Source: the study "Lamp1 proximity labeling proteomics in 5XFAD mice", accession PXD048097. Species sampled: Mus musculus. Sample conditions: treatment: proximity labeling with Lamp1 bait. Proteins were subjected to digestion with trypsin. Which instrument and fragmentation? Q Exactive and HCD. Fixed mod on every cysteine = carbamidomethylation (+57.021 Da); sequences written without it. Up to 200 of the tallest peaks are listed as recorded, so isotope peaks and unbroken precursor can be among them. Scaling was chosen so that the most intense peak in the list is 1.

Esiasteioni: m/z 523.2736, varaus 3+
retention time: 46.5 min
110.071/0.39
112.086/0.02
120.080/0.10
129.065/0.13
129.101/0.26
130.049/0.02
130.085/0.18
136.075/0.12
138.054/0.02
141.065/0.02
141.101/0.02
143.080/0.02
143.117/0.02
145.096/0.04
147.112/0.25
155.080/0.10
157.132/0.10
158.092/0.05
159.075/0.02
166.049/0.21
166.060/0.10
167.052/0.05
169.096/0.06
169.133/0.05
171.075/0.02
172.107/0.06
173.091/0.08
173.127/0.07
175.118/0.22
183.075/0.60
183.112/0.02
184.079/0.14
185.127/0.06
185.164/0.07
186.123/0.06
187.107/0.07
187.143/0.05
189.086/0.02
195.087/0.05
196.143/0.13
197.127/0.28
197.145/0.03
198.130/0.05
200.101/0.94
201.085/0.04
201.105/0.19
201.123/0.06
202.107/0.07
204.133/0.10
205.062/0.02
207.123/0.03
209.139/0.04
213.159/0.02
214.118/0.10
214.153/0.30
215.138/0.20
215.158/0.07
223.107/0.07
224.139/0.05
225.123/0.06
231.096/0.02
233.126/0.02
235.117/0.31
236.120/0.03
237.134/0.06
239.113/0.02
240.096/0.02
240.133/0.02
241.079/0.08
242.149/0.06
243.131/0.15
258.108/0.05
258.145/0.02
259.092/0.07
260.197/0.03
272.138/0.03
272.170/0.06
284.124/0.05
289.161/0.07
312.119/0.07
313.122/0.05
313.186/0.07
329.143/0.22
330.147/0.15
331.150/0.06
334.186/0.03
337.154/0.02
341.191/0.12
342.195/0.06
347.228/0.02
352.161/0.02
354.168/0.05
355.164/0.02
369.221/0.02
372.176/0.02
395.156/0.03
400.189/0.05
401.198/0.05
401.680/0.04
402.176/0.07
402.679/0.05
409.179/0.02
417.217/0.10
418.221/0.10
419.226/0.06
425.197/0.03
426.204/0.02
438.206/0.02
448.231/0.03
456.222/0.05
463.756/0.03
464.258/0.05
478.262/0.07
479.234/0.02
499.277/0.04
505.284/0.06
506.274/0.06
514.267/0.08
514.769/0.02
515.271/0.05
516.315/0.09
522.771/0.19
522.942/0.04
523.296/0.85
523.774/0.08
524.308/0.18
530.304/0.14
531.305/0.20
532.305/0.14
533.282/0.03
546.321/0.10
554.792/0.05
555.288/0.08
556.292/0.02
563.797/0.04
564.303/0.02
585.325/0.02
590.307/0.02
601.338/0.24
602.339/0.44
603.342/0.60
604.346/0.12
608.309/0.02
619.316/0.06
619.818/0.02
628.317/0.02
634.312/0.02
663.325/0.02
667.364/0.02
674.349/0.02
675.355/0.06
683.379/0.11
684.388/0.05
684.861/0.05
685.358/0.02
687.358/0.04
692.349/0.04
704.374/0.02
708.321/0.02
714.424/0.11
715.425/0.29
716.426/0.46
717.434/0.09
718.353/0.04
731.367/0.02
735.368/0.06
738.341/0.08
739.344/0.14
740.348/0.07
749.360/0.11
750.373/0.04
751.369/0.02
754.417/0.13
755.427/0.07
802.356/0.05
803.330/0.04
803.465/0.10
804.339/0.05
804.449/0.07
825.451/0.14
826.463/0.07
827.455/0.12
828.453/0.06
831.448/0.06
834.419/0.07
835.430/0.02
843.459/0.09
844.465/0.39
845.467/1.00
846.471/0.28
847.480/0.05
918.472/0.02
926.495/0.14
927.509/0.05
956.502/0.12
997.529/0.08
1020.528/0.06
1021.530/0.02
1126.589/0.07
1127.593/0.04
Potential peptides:
1. AQLEEATAAHAQTVK [99%]
Mods: none
Chemical formula: C66H110N20O24
Error: -0.8 ppm
Share of listed intensity explained: 24%
Protein match: Rootletin (Crocc, Q8CJ40)
Organism: Mus musculus
Measured neutral mass: 1566.799 Da
Labelled peaks:
m/z 110.071: immonium H
m/z 129.101: y1-H2O+
m/z 130.085: y1-NH3+
m/z 147.112: y1+
m/z 172.107: a2+
m/z 183.075: b2-NH3+
m/z 184.079: b2-NH3+ M+1
m/z 200.101: b2+
m/z 201.105: b2+ M+1
m/z 202.107: b2+ M+2
m/z 313.186: b3+
m/z 347.228: y3+
m/z 372.176: internal LEE
m/z 425.197: b4-NH3+
m/z 438.206: internal HAQT
m/z 463.756: y9++
m/z 499.277: y10++
m/z 546.321: y5+
m/z 554.792: y11-H2O++
m/z 555.288: y11-NH3++
m/z 563.797: y11++
m/z 564.303: y11++ M+1
m/z 619.316: y12-H2O++
m/z 619.818: y12-H2O++ M+1
m/z 628.317: y12++
m/z 683.379: y6+
m/z 684.388: y6+ M+1
m/z 684.861: y13++
m/z 685.358: y13++ M+1
m/z 754.417: y7+
m/z 755.427: y7+ M+1
m/z 825.451: y8+
m/z 926.495: y9+
m/z 997.529: y10+
m/z 1126.589: y11+
m/z 1127.593: y11+ M+1
Probably mixed in: AQEIALQNR (2+), giving y1+ 175.118, y2+ 289.161, b3+ 329.143, y3+ 417.217, y4+ 530.304, y5+ 601.338, y6+ 714.424, y7+ 843.459